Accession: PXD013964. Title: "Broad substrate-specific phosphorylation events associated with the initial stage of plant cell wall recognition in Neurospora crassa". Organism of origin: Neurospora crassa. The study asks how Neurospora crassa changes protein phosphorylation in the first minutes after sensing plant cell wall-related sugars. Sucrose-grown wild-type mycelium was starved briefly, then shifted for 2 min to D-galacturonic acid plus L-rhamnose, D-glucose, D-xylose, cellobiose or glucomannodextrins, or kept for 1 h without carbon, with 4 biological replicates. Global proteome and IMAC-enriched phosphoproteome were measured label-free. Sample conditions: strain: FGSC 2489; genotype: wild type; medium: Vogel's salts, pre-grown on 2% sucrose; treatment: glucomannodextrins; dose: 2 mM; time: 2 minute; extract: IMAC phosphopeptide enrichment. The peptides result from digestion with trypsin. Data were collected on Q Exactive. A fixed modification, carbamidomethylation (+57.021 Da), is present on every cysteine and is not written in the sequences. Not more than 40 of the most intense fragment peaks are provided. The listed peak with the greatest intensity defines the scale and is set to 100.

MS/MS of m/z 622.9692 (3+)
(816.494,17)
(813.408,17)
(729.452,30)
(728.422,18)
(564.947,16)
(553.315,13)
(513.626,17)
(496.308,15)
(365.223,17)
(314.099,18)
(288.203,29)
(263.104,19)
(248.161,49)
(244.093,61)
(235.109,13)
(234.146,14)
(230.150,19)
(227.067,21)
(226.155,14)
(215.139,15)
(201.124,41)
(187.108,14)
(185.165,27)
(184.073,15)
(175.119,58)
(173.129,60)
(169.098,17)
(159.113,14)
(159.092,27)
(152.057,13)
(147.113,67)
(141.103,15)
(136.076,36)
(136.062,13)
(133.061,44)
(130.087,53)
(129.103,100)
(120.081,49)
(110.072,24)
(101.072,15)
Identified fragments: 129.103 y1-H2O+, 130.087 y1-NH3+, 147.113 y1+, 230.150 y2-H2O+, 248.161 y2+, 314.099 b3-H3PO4+, 728.422 y14++
Candidate: DDT[+79.9663]PKRPSANSLASVTK [55%]
Measured neutral mass: 1865.886 Da